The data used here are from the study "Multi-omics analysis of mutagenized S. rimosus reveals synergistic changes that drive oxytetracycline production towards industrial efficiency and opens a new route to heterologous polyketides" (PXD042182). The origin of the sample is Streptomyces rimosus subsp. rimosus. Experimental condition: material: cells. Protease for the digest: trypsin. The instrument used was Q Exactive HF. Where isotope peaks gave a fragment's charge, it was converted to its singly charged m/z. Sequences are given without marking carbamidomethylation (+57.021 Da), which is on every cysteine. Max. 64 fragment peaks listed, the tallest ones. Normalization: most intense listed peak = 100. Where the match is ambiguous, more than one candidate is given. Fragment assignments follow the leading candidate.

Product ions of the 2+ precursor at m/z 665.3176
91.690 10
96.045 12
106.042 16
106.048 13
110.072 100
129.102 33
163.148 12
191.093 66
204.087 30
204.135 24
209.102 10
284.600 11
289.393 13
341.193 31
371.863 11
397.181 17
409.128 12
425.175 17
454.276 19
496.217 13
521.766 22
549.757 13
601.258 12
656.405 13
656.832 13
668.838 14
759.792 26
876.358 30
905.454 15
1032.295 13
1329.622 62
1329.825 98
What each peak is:
110.072 → immonium H
129.102 → y1-H2O
204.135 → y2
341.193 → y3
397.181 → a4
425.175 → b4
454.276 → y4
496.217 → b5
521.766 → y9++
876.358 → b8
905.454 → y8
1329.622 → parent
Proposed sequence: TDAHAQHDLHGK
Conf.: confident, 99%
Competing matches: none
Modified residues: none | Chemical formula: C55H84N20O19 | Monoisotopic mass: 1328.6222 Da | Precursor mass error: -1.1 ppm | Intensity explained: 48% | Backbone bonds with an ion: 6 of 11 | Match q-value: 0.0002 | Protein's organism: Streptomyces rimosus | Measured neutral mass: 1328.621 Da | Order not shown by the fragments: T1-A3, Q6-D8, G11-K12